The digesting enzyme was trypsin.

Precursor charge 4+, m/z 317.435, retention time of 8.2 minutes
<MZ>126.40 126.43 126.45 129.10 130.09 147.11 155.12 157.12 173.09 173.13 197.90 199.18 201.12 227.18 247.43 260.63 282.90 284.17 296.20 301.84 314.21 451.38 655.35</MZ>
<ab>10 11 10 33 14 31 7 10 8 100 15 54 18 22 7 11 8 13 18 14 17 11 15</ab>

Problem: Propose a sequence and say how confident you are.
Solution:
#1 LLSLNANKEHK - 99%

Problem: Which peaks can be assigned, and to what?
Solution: 129.10 = y1-H2O, 130.09 = y1-NH3, 147.11 = y1, 199.18 = a2, 227.18 = b2, 284.17 = y2, 296.20 = b3-H2O, 314.21 = b3, 655.35 = y5

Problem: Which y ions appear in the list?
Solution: y1, y2 and y5.

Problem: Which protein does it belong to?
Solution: Uncharacterized protein (SMACR_07216, A0A8S8ZRE8), residues 479 to 489.

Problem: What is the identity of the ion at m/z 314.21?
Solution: The ion b3 accounts for m/z 314.21: the first 3 residues (LLS), charge 1+.